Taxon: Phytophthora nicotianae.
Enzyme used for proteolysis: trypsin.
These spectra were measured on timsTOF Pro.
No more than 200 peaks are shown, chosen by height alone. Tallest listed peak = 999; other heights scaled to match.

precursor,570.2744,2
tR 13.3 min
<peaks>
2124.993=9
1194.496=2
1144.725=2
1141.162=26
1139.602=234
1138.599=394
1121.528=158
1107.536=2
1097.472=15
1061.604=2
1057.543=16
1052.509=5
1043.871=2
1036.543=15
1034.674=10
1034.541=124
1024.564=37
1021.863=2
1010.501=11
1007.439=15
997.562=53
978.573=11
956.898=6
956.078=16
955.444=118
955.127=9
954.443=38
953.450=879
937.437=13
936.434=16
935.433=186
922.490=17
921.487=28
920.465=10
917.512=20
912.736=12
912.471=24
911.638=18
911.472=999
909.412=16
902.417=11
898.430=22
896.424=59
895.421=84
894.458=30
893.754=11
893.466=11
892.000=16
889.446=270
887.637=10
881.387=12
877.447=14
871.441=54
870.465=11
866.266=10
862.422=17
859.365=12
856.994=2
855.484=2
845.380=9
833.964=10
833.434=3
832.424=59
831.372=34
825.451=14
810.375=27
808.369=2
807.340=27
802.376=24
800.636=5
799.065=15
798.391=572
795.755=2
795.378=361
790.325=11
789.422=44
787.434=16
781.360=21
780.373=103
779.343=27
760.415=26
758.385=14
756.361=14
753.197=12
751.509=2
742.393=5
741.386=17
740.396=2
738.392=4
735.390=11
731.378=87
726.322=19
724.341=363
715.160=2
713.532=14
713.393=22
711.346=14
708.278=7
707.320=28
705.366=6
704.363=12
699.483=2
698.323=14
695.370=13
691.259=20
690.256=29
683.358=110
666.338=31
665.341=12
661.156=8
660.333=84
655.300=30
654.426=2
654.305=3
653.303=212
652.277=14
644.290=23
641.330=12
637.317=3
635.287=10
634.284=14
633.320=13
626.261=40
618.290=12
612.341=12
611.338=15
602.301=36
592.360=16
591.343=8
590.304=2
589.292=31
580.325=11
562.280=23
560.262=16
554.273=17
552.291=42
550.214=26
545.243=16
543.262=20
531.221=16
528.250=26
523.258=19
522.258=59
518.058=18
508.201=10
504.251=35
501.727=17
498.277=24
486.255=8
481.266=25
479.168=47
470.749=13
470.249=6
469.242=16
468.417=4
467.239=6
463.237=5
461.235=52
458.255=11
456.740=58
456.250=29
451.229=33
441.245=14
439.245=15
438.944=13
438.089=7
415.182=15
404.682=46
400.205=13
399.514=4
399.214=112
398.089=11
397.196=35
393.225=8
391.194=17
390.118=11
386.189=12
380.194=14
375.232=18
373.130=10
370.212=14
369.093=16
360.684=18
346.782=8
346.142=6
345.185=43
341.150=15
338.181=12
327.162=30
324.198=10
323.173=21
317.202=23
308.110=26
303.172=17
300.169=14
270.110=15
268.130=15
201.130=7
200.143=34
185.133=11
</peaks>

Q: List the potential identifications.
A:
1) SVGTAAMEM(ox)VK (prob. 98%)

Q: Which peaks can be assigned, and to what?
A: 522.258 y4 | 653.303 y5 | 724.341 y6 | 795.378 y7 | 953.450 y9 | 1052.509 y10 | 618.290 b7 | 504.251 y4-H2O | 707.320 y6-NH3 | 731.378 y7-CH4SO | 832.424 y8-CH4SO | 889.446 y9-CH4SO | 935.433 y9-H2O | 469.242 b6-H2O | 590.304 a7 | 479.168 internal-AMEM(ox) | 470.249 b6-H2O isotope | 523.258 y4 isotope | 654.305 y5 isotope | 833.434 y8-CH4SO isotope | 936.434 y9-H2O isotope | 937.437 y9-H2O 2nd isotope

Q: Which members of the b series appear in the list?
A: b7.